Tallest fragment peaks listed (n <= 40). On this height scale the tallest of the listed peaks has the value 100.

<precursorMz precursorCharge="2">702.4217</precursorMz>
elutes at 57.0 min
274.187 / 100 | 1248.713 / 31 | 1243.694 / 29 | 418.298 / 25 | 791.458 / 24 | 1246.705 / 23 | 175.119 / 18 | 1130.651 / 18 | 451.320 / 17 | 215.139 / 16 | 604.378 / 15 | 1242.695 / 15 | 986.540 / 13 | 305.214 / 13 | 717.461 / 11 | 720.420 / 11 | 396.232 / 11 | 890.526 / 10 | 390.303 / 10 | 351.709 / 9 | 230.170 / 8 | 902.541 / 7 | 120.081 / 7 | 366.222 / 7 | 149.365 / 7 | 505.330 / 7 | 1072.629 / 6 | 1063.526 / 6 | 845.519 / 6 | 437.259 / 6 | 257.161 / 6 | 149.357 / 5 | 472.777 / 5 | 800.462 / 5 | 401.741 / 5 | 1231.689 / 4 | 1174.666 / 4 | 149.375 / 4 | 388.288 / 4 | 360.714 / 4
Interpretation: (tmtpro)-LWLQGIDVR (99%)
Elemental formula: C59[13C]7H107N15[15N]2O16 | Calculated mass: 1402.8257 Da | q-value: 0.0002 | Taxon: Mus musculus | Neutral mass: 1402.829 Da
Peaks accounted for:
274.187 / 100 <y2> | 1248.713 / 31 <unknown> | 1243.694 / 29 <unknown> | 418.298 / 25 <b1> | 791.458 / 24 <unknown> | 1246.705 / 23 <unknown> | 175.119 / 18 <y1> | 1130.651 / 18 <b7> | 451.320 / 17 <unknown> | 215.139 / 16 <unknown> | 604.378 / 15 <b2> | 1242.695 / 15 <unknown> | 986.540 / 13 <y8> | 305.214 / 13 <tag ion> | 717.461 / 11 <b3> | 720.420 / 11 <unknown> | 396.232 / 11 <unknown> | 890.526 / 10 <unknown> | 390.303 / 10 <a1> | 351.709 / 9 <unknown> | 230.170 / 8 <unknown> | 902.541 / 7 <b5> | 120.081 / 7 <unknown> | 366.222 / 7 <unknown> | 149.365 / 7 <unknown> | 505.330 / 7 <unknown> | 1072.629 / 6 <unknown> | 1063.526 / 6 <unknown> | 845.519 / 6 <b4> | 437.259 / 6 <unknown> | 257.161 / 6 <y2-17> | 149.357 / 5 <unknown> | 472.777 / 5 <unknown> | 800.462 / 5 <y7> | 401.741 / 5 <unknown> | 1231.689 / 4 <unknown> | 1174.666 / 4 <unknown> | 149.375 / 4 <unknown> | 388.288 / 4 <unknown> | 360.714 / 4 <unknown>

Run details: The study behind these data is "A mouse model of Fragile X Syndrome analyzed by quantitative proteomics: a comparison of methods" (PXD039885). The sample comes from Mus musculus. The sample: material: cerebellum; tmt mix: wild type and Fmr1 knockout. Protein cleavage by trypsin. Mass spectrometer Orbitrap Eclipse, fragmentation HCD.